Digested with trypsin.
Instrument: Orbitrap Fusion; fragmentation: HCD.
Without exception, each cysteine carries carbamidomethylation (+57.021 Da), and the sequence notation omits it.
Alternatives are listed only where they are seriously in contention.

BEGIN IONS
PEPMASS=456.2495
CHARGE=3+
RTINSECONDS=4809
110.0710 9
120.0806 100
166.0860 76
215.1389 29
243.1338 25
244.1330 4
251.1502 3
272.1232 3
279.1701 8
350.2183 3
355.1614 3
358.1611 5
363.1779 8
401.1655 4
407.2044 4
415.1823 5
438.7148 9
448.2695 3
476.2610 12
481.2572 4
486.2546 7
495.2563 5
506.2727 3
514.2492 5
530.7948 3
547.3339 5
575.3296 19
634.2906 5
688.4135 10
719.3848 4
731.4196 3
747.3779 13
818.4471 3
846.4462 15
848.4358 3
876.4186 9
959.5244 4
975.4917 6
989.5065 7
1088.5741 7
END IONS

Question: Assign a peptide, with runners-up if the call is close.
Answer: {"IEDGVPQHLVLF": "almost certain, 99%"}

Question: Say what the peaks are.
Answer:
120.0806: imm(F)
166.0860: y1+
215.1389: a2+
243.1338: b2+
575.3296: int. PQHLV
476.2610: int. PQHL
688.4135: int. PQHLVL
876.4186: b8+
110.0710: imm(H)
438.7148: b8++
363.1779: int. PQH
279.1701: y2+
1088.5741: b10+
989.5065: b9+
486.2546: b9-H2O++
495.2563: b9++
514.2492: b5+
358.1611: b3+
415.1823: b4+
401.1655: int. EDGV
272.1232: int. DGV
251.1502: int. HL
350.2183: int. HLV

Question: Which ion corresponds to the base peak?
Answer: m/z 120.0806 represents imm(F), namely the immonium ion of phenylalanine.

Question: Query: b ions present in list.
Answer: b2, b3, b4, b5, b8, b9 and b10.